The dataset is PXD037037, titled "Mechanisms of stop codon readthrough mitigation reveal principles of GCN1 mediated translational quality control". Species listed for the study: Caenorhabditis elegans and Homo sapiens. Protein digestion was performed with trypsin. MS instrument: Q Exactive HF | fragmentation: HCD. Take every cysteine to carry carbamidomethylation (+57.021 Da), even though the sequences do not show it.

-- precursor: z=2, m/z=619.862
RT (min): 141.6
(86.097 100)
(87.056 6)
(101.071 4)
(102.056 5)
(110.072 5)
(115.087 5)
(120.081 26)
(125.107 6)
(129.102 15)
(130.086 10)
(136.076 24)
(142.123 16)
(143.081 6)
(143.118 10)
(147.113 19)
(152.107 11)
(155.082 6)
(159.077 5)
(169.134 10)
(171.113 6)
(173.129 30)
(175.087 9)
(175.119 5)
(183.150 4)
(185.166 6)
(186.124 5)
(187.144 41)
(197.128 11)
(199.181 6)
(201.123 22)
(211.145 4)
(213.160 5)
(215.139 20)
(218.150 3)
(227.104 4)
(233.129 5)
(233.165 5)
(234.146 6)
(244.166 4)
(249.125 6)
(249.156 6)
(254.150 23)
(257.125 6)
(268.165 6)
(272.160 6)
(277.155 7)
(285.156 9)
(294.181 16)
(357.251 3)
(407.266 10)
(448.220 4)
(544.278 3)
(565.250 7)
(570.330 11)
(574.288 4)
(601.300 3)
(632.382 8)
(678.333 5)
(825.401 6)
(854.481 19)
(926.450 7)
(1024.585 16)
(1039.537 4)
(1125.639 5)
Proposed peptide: LTGLGNLYLFK
ID confidence: 99%
Monoisotopic mass: 1237.7071 Da | Protein match: Endonuclease/exonuclease/phosphatase family protein (C01B10.3, Q17543) | Species: Caenorhabditis elegans | Observed mass: 1237.709 Da
Peaks accounted for: immonium L/I (86.097), a2 (187.144), immonium F (120.081), immonium Y (136.076), b3-H2O (254.150), b2 (215.139), y1 (147.113), y7 (854.481), y9 (1024.585), y2 (294.181), y1-H2O (129.102), b2-H2O (197.128), y4 (570.330), y1-NH3 (130.086), y3 (407.266), internal GL-CO (143.118), internal LGN (285.156), y2-NH3 (277.155), b3 (272.160), internal GL (171.113), immonium N (87.056), y10 (1125.639), internal TG (159.077), internal GNLY (448.220), a3 (244.166)